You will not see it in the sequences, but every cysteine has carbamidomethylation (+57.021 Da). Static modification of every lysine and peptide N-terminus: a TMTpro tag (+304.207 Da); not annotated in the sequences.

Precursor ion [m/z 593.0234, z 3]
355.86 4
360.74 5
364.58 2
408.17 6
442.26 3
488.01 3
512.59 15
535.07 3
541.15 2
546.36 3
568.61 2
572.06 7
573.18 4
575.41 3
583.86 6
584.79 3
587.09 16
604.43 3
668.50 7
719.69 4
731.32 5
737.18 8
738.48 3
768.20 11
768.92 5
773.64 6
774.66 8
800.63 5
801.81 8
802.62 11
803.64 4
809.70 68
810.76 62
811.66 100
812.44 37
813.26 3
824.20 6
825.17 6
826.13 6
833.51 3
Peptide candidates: {"HQASISELKR": 0.90}
Modified residues: only the fixed ones; Elemental formula: C65[13C]14H135N19[15N]4O22; Intensity explained: 8%; Bonds covered: 3 of 9; Protein match: Band 4.1-like protein 2 (EPB41L2, O43491); Residues: 644-653; Residues the ladder does not order: A3-K9
Fragment matches: p-H2O 3+ at 587.09; b9 2+ at 801.81; y9 2+ at 668.50; b1 at 442.26; y8 2+ at 604.43

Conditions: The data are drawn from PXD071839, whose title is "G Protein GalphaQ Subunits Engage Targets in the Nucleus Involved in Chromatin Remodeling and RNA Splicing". Sample from Homo sapiens. The sample: strain: HEK293A; material: cells; extract: streptavidin pulldown of biotinylated proteins; multiplexed conditions: Galphaq(Q209L)-TurboID, Galphaq(wild type)-TurboID, TurboID-CaaX control. Protease for the digest: trypsin. Measured on Orbitrap Fusion (CID). The fragment scans are low resolution (about ±0.5 m/z).